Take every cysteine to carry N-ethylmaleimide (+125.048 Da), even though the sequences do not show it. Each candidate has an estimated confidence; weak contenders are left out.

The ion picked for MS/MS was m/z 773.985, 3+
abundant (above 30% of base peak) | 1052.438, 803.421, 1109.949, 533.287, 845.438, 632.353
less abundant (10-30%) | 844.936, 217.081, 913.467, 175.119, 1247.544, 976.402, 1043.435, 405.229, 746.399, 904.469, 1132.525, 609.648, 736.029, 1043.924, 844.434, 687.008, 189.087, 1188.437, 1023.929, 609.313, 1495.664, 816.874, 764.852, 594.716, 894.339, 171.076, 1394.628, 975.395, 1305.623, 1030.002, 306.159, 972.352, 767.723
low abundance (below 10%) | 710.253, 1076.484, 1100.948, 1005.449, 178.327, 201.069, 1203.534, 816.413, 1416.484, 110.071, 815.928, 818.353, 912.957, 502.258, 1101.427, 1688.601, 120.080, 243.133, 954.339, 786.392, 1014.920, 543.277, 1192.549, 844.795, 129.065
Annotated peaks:
H immonium	110.071
F immonium	120.080
y1	175.119
a2	189.087
b2	217.081
y2	306.159
y3	405.229
y4	533.287
b10^2+	594.716
y5	632.353
y6	746.399
y7-NH3	786.392
y7	803.421
y13^2+	816.874
b14^2+	844.795
b15^2+	894.339
y8	904.469
y16-H2O^2+	1014.920
y16^2+	1023.929
y17-H2O^2+	1043.435
y17-NH3^2+	1043.924
y17^2+	1052.438
y18-H2O^2+	1100.948
y18-NH3^2+	1101.427
y18^2+	1109.949
y9	1132.525
b10	1188.437
y10	1247.544
y11	1394.628
b11	1416.484
y12	1495.664
b14	1688.601
Hits:
1. TDGGCEHTFDCTGNVQVMR 99%
Molecular formula: C94H142N28O35S3; Monoisotopic mass: 2318.9355 Da; Intensity explained: 63%; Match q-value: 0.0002; Precursor neutral mass: 2318.933 Da; Order taken from the database: G4-E6

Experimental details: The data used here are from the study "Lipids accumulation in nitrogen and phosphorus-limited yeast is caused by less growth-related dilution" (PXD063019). Species in the dataset: Yarrowia lipolytica and Rhodotorula toruloides. Sample conditions: strain: IFO0880; material: cells; method: label-free data-dependent acquisition, Orbitrap Fusion Lumos. Digestion of the proteins employed trypsin. Frag. method: HCD.